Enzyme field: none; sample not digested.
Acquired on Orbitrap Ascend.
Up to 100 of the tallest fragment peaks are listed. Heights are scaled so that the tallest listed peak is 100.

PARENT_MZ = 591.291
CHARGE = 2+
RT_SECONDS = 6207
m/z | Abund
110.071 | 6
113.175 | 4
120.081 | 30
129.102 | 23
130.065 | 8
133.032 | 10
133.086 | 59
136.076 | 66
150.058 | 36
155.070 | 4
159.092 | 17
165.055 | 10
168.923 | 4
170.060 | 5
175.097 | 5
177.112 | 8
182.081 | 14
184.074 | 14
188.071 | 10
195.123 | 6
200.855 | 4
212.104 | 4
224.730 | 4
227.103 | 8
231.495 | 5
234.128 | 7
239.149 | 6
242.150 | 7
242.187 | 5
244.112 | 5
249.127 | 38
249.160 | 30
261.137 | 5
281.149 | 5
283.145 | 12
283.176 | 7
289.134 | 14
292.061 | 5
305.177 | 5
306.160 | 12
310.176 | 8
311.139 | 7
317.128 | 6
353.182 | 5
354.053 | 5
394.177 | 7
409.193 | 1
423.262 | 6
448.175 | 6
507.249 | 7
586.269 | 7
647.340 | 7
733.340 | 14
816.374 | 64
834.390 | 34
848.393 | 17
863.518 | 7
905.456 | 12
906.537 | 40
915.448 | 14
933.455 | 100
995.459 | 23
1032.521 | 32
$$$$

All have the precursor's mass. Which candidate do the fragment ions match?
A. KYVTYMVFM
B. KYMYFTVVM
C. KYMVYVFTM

The answer is B. Tally of matched b and y ions: 2 for A, 7 for B and 2 for C.

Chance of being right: 0.99
Peak assignments: 933.455 = b7, 136.076 = immonium Y, 816.374 = b6-H2O, 249.127 = y2, 150.058 = y1, 834.390 = b6, 1032.521 = b8, 120.081 = immonium F, 733.340 = b5, 915.448 = b7-H2O, 905.456 = a7, 283.145 = internal YF-CO, 586.269 = b4, 311.139 = internal YF